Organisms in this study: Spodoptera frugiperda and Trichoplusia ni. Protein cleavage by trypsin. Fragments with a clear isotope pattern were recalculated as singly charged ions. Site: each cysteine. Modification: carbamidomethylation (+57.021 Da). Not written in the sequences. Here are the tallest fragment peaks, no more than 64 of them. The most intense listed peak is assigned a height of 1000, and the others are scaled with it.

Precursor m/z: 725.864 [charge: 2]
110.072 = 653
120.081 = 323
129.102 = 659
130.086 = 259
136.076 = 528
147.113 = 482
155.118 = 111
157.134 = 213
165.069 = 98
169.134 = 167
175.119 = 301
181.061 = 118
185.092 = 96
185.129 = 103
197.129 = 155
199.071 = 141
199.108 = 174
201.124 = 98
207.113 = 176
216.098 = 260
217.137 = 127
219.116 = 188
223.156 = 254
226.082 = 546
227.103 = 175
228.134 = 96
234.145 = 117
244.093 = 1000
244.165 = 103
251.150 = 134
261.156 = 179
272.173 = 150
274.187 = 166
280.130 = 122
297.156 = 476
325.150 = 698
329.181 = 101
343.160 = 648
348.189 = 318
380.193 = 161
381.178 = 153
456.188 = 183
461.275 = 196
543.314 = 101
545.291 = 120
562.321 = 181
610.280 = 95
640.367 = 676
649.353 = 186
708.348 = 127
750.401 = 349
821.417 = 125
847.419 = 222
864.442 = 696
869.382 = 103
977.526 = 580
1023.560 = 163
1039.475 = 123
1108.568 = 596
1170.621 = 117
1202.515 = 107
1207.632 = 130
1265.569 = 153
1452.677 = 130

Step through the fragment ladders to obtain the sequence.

For precursor m/z 725.864 and charge 2+: neutral mass 1449.713 Da.

The y ladder begins at 19.018 (water plus a proton) and is read from the C-terminus:
y1 147.113: +128.095 = K
y2 261.156: +114.043 = N
y3 348.189: +87.033 = S
y4 461.275: +113.086 = L/I
y5 562.321: +101.046 = T
y6 649.353: +87.032 = S
y7 750.401: +101.048 = T
y8 864.442: +114.041 = N
y9 977.526: +113.084 = L/I
y10 1108.568: +131.042 = M
y11 1207.632: +99.064 = V
The last y ion falls 243.09 short of MH+, which corresponds to a gap, perhaps D + Q, or E + N, or G + W

b ladder from the N-terminus, baseline proton = 1.007:
b2 244.093: +243.086 = a gap, perhaps D + Q, or E + N, or G + W
b3 343.160: +99.067 = V

From these steps alone: [gap 243.086]VMLNTSTLSNK. Leu and Ile weigh the same, so both are written L.

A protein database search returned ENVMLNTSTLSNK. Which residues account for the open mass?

243.086 Da is EN, whose residues add up to 243.086.
Total: 1449.713 Da calculated, 1449.713 Da from the precursor.

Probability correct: 0.99
Peak assignments: y1 (147.113); y2 (261.156); y3 (348.189); y4 (461.275); y5 (562.321); y6 (649.353); y7 (750.401); y8 (864.442); y9 (977.526); y10 (1108.568); y11 (1207.632); b2 (244.093); b3 (343.160); y1-H2O (129.102); y1-NH3 (130.086); y5-NH3 (545.291); y8-NH3 (847.419); b2-H2O (226.082); b3-H2O (325.150); b4-H2O (456.188); a2 (216.098); internal-LS (201.124); internal-LN (228.134); internal-LNT (329.181)